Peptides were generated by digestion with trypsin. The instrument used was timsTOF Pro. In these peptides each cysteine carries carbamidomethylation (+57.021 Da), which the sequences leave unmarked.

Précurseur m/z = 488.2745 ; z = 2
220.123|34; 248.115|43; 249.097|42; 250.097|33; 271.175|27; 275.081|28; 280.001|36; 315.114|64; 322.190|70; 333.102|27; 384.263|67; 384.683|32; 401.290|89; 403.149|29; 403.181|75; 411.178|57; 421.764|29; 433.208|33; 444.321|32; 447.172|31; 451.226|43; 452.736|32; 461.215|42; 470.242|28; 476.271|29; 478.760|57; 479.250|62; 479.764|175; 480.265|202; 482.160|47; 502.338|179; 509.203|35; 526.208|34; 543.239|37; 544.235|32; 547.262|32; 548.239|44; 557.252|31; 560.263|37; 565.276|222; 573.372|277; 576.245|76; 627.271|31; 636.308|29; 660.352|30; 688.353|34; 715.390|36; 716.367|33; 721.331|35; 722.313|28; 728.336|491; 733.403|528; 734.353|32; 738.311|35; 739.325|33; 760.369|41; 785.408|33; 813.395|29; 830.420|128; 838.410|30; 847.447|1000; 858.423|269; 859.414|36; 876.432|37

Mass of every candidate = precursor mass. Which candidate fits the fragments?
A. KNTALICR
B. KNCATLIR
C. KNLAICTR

KNCATLIR, candidate B. The b and y ion matches total 2 for A, 7 for B and 2 for C.

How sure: 99%
Peak annotations:
m/z 847.447: y7
m/z 733.403: y6
m/z 573.372: y5
m/z 480.265: p-NH3++ 13C
m/z 502.338: y4
m/z 479.764: p-NH3++
m/z 830.420: y7-NH3
m/z 401.290: y3
m/z 403.181: b3
m/z 384.263: y3-NH3
m/z 715.390: y6-H2O
m/z 688.353: b6
m/z 716.367: y6-NH3
m/z 557.252: b5-H2O
m/z 660.352: a6
m/z 275.081: internal NC
m/z 271.175: y2-NH3